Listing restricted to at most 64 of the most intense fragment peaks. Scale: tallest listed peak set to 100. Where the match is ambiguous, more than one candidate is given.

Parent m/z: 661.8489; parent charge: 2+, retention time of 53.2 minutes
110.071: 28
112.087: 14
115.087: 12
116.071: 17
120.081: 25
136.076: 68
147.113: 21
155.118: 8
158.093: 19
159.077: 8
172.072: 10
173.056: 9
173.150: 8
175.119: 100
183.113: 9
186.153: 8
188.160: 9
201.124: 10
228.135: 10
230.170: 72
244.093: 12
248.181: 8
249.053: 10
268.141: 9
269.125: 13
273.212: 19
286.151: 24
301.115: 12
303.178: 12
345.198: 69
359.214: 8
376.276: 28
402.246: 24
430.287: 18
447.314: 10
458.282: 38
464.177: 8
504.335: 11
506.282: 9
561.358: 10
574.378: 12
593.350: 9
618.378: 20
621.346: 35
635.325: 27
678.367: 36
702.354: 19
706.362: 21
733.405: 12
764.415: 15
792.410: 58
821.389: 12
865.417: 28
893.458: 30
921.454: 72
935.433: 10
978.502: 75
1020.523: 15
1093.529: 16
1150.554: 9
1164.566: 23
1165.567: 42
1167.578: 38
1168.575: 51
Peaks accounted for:
- 175.119: y1 +R
- 303.178: y2 +Q
- 402.246: y3 +V
- 702.354: y6 +GNE
- 865.417: y7 +Y
- 978.502: y8 +L
- 345.198: b1 +(tmt)-D
- 458.282: b2 +L
- 621.346: b3 +Y
- 678.367: b4 +G
- 792.410: b5 +N
- 921.454: b6 +E
- 1020.523: b7 +V
- 158.093: y1-NH3
- 286.151: y2-NH3
- 430.287: a2
- 593.350: a3
- 764.415: a5
- 893.458: a6
- 172.072: int(GN)
- 228.135: int(VQ)
- 244.093: int(NE)
- 301.115: int(GNE)
- 464.177: int(YGNE)
- 112.087: Imm-R-NH3
- 136.076: Imm-Y
- 230.170: cleaved tag
Match: (tmt)-DLYGNEVQR
Est. probability: 99%
Other possibilities: -
Modified residues: a TMT 6/10/11-plex tag on the N-terminus
Elemental formula: C54[13C]4H92N15[15N]O19
Precursor error: +0.2 ppm
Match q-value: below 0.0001
Source protein: Nuclear protein localization protein 4 homolog (Npl4, Q9VBP9)
Protein positions: 464-472
Taxon: Drosophila melanogaster
Neutral mass: 1321.683 Da

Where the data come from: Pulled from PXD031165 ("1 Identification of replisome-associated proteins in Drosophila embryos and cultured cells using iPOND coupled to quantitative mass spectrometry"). In terms of species, the sample is from Drosophila melanogaster. Experimental condition: extract: iPOND streptavidin pull-down of EdU-labelled nascent chromatin; multiplexed conditions: EdU pulse and thymidine chase replicates. Cleaved with trypsin. Fragmentation by HCD.